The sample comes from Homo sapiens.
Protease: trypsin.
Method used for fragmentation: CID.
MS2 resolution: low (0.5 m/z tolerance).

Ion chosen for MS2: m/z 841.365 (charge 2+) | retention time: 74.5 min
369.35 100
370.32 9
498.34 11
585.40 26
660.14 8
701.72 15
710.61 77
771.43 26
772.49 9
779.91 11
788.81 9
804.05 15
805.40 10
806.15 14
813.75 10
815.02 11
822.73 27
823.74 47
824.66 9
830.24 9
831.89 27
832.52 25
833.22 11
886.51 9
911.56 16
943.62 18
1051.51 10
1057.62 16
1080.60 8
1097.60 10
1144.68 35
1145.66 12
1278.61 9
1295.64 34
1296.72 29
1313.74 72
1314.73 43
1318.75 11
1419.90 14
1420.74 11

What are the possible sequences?
YVTC[+71.0371]SNGDWSEPPR
Confidence: 90%

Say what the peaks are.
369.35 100 y(3)
370.32 9 y(3) isotope
498.34 11 y(4)
585.40 26 y(5)
660.14 8 y(11)++
701.72 15 none
710.61 77 y(12)++
771.43 26 y(6)
772.49 9 y(6) isotope
779.91 11 none
788.81 9 none
804.05 15 none
805.40 10 none
806.15 14 none
813.75 10 none
815.02 11 none
822.73 27 none
823.74 47 none
824.66 9 none
830.24 9 none
831.89 27 none
832.52 25 prec-H2O++
833.22 11 none
886.51 9 y(7)
911.56 16 b(8)
943.62 18 y(8)
1051.51 10 none
1057.62 16 y(9)
1080.60 8 b(9)-NH3
1097.60 10 b(9)
1144.68 35 y(10)
1145.66 12 y(10) isotope
1278.61 9 none
1295.64 34 b(11)-H2O
1296.72 29 b(11)-H2O isotope
1313.74 72 b(11)
1314.73 43 b(11) isotope
1318.75 11 y(11)
1419.90 14 y(12)
1420.74 11 y(12) isotope